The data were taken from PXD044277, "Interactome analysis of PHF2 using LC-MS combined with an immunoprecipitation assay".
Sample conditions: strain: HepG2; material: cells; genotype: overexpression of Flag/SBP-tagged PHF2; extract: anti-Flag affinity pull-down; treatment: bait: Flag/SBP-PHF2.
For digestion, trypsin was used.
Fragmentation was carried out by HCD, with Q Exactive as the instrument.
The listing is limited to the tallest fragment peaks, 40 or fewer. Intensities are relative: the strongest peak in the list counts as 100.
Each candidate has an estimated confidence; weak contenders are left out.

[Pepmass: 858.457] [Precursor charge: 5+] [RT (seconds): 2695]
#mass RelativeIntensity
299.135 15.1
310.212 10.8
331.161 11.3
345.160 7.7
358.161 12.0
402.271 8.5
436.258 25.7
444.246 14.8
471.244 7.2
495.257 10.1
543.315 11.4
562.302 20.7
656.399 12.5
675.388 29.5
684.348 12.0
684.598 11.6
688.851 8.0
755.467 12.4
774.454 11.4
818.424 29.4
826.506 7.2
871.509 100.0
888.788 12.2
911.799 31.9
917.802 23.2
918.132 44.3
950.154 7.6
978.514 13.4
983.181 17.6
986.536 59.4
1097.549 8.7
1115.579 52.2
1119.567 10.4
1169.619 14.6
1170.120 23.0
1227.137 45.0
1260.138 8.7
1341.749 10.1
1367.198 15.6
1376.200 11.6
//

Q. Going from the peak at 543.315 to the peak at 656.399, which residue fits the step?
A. Observed difference: 113.084. Matching residue: leucine or isoleucine (L/I). Residue mass: 113.084.

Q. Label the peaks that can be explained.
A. 402.27 y4; 562.30 y5; 675.39 y6; 774.45 y7; 871.51 y8; 436.26 y8 2+; 986.54 y9; 1115.58 y10; 1341.75 y12; 331.16 b3; 444.25 b4; 543.32 b5; 656.40 b6; 755.47 b7; 826.51 b8; 978.51 b18 2+; 1169.62 b21 2+; 1227.14 b22 2+; 818.42 b22 3+; 888.79 b24 3+; 1376.20 b25 2+; 917.80 b25 3+; 950.15 b26 3+; 983.18 b27 3+; 1367.20 b25-H2O 2+; 299.14 int(PNS); 310.21 int(PVL); 345.16 int(LC(cam)A); 358.16 int(LED); 471.24 int(LLED); 495.26 int(PNSPV); 918.13 b25 3+ M+1; 1170.12 b21 2+ M+1

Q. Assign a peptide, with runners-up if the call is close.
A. SKDIVLVAYSALGSHREEPWVDPNSPVLLEDPVLC(cam)ALAK
P(correct): 99%

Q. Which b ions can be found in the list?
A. b3, b4, b5, b6, b7, b8, b18, b21, b22, b24, b25, b26 and b27.

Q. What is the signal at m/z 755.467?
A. That peak, m/z 755.467, is b7: the first 7 residues (SKDIVLV), charge 1+.